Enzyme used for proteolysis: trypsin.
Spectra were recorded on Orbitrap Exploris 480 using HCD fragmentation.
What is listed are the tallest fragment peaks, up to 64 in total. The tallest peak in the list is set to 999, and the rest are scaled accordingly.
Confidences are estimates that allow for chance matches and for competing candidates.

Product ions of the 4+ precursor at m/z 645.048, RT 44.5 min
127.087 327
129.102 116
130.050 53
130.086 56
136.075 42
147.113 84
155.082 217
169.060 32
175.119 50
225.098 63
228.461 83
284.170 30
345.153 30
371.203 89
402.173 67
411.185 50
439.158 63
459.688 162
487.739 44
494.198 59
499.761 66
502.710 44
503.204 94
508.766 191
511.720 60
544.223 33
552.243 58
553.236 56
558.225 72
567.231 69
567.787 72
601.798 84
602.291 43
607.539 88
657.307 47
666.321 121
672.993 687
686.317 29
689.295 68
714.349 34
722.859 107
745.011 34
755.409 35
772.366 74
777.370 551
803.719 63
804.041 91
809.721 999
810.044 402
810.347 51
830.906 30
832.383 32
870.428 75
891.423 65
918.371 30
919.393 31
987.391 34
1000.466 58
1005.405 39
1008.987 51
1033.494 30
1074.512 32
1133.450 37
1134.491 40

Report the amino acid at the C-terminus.
The residue is lysine (K).

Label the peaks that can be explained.
147.113: y1
284.170: y2
371.203: y3
508.766: y8++
601.798: y10++
666.321: y11++
722.859: y12++
130.050: b1
439.158: b4
552.243: b5
689.295: b6
345.153: b6++
402.173: b7++
918.371: b8
459.688: b8++
1005.405: b9
503.204: b9++
1133.450: b10
567.231: b10++
129.102: y1-H2O
130.086: y1-NH3
499.761: y8-H2O++
657.307: y11-H2O++
714.349: y12-NH3++
169.060: b2-H2O
987.391: b9-H2O
494.198: b9-H2O++
558.225: b10-H2O++

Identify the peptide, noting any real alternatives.
(ac)-SGDHLHNDSQIEADFRLNDSHK (confident)

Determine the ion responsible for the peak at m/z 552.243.
At m/z 552.243: b5, corresponding to the first 5 residues (SGDHL), charge 1+.

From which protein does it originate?
DNA topoisomerase 1 (TOP1, P11387), residues 2 to 23.

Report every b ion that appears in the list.
b1, b4, b5, b6, b7, b8, b9 and b10.

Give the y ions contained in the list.
y1, y2, y3, y8, y10, y11 and y12.